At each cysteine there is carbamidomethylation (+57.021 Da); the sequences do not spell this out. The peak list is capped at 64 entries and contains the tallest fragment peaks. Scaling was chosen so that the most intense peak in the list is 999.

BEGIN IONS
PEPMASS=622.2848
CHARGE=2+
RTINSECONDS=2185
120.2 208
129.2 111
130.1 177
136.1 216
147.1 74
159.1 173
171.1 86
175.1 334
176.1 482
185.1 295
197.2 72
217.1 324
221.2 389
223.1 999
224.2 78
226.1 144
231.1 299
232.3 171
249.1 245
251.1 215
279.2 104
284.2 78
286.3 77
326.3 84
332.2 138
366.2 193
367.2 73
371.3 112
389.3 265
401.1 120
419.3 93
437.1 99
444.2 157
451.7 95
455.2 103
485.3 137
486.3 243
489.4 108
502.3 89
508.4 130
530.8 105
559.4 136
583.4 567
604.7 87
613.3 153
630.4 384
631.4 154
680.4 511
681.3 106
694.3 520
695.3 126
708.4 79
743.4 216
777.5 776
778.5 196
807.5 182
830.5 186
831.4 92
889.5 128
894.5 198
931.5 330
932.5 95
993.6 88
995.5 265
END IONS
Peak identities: y1 at 175.1 | y4 at 508.4 | y6 at 694.3 | y7 at 807.5 | y8 at 894.5 | y9 at 995.5 | b2 at 249.1 | b4 at 437.1 | b2-H2O at 231.1 | b3-H2O at 332.2 | b4-H2O at 419.3 | a2 at 221.2 | a7 at 708.4 | prec-H2O²⁺ at 613.3 | y6 isotope at 695.3
Possible peptides:
  FTTSLADM[+15.9949]ADR (prob. 99%)
Formula: C51H82N14O20S
Precursor mass error: -0.0 ppm
Intensity explained: 24%
Source protein: 3-hydroxybutyryl-CoA dehydrogenase FadB2 (fadB2, I7F734)
Organism: Mycolicibacterium smegmatis
Measured neutral mass: 1242.555 Da
Order not fixed by the main ion series: F1-T2, A6-D7, M8-D10

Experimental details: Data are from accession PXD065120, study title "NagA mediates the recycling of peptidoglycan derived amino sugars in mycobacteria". The sample is from Mycolicibacterium smegmatis. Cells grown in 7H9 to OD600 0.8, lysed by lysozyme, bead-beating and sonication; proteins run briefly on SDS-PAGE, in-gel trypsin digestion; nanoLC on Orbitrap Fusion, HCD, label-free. Sample conditions: material: whole cells; medium: Middlebrook 7H9; time: mid-exponential phase (OD600 0.8); genotype: wild type. The peptides result from digestion with trypsin. The measurements were made on Orbitrap Fusion. Fragment tolerance: 0.5 m/z.